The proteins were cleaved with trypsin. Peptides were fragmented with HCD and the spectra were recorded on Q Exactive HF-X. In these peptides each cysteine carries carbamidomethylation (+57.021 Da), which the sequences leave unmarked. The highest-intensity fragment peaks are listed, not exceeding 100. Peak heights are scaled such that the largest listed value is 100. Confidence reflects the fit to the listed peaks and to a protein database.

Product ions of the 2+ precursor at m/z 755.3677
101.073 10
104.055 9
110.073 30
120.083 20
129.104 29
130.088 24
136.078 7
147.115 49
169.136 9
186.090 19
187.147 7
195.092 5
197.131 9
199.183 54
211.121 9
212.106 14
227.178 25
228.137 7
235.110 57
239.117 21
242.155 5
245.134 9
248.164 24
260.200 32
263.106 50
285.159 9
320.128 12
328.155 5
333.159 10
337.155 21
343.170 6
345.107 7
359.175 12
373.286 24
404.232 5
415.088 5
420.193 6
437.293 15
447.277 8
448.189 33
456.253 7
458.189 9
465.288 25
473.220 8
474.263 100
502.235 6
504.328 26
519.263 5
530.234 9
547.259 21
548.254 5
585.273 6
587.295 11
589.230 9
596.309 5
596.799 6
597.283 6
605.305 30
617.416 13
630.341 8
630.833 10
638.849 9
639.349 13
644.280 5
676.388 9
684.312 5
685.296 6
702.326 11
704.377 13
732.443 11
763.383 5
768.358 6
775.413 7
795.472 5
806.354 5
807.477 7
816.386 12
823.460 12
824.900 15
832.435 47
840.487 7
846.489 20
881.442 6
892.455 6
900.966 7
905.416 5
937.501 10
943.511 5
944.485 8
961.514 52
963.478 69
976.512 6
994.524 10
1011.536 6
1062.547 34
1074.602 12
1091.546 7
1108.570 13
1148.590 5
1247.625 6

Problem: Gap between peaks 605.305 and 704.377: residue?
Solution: The gap amounts to 99.072; the matching residue is valine (V) at residue mass 99.068.

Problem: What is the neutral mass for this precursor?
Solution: It is 1508.721 Da, since (m/z − 1.00728) × 2 gives that value.

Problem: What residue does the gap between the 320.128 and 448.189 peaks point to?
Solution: Measured gap 128.061 versus residue mass 128.059: a match to glutamine (Q).

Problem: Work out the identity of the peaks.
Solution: 147.115 y1 +K | 248.164 y2 +T | 474.263 y4 +PE | 605.305 y5 +M | 704.377 y6 +V | 775.413 y7 +A | 832.435 y8 +G | 963.478 y9 +M | 1062.547 y10 +V | 1247.625 y12 +GQ | 263.106 b2 +DF | 320.128 b3 +G | 448.189 b4 +Q | 547.259 b5 +V | 806.354 b8 +MGA | 129.104 y1-18 | 130.088 y1-17 | 456.253 y4-18 | 587.295 y5-18 | 530.234 b5-17 | 235.110 a2 | 420.193 a4 | 519.263 a5 | 186.090 internal-GQ | 228.137 internal-QV | 285.159 internal-GQV | 328.155 internal-PET | 333.159 internal-FGQ | 101.073 Imm-Q | 104.055 Imm-M | 120.083 Imm-F

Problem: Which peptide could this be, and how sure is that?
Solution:
1) DFGQVMGAVMPETK - 99%

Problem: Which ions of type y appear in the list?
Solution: y1, y2, y4, y5, y6, y7, y8, y9, y10 and y12.

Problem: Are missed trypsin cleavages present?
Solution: Zero missed sites.